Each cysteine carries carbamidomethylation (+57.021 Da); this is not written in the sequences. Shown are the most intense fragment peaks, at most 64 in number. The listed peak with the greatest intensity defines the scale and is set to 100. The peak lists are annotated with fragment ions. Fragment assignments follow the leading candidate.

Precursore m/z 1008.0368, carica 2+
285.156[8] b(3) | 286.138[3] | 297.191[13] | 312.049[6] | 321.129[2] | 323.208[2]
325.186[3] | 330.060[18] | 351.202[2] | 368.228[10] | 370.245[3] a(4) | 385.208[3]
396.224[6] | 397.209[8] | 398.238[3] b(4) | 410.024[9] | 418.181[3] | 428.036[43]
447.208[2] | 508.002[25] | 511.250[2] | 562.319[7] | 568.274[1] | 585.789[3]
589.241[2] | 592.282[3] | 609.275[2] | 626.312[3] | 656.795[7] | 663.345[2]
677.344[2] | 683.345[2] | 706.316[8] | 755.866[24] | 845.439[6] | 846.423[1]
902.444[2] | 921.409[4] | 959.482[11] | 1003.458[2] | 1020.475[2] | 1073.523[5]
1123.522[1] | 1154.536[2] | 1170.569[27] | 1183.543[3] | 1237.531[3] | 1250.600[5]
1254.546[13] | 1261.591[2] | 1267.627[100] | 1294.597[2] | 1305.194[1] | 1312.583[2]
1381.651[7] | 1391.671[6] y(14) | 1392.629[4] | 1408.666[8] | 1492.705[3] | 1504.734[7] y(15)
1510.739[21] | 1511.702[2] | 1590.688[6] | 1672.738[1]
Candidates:
1. VQGIILDNADSTASVAAIEK (0.60)
2. another sequence or form (0.40)
Neutral mass: 2014.059 Da

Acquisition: Runs appear to be phosphoproteomic analyses (HAMMOC phosphopeptide enrichment) of Klebsiella pneumoniae and a magA-related sample. The digesting enzyme was trypsin.